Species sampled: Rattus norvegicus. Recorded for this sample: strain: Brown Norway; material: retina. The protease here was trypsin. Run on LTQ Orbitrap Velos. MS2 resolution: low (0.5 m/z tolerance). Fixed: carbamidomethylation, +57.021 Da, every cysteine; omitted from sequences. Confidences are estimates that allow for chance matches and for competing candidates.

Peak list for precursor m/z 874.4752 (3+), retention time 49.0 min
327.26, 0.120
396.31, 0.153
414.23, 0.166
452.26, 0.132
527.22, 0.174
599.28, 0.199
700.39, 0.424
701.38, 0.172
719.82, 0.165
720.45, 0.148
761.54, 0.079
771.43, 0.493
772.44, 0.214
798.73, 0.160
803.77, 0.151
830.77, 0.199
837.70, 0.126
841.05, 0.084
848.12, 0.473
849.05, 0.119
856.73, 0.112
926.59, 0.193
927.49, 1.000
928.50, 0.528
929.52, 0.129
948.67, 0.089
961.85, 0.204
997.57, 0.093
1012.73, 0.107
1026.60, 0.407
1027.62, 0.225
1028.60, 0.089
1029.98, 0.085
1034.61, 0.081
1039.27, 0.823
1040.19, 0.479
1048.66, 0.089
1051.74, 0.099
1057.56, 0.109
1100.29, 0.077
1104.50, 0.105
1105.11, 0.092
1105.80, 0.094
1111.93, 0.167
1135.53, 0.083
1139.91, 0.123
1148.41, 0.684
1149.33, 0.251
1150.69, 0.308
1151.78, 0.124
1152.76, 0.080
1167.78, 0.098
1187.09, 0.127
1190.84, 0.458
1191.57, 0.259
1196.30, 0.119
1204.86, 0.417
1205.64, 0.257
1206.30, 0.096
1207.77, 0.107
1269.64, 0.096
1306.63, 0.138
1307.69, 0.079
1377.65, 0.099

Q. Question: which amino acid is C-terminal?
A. It is arginine (R).

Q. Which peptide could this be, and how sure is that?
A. NVLSMPIVNKKEEIVGVATFYNR
P(correct): 99%
Alternative assignments: none

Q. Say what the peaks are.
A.
- 927.49: y8
- 1039.27: y18^2+
- 1148.41: y20^2+
- 928.50: y8 isotope
- 771.43: y6
- 848.12: b15^2+
- 700.39: y5
- 1204.86: y21^2+
- 1026.60: y9
- 1027.62: y9 isotope
- 772.44: y6 isotope
- 961.85: b18^2+
- 599.28: y4
- 701.38: y5 isotope
- 414.23: b4
- 798.73: b14^2+
- 396.31: b4-H2O
- 803.77: y21^3+
- 452.26: y3
- 327.26: b3
- 1104.50: y19^2+

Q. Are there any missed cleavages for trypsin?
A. 2; cleavage was missed after K10 and K11.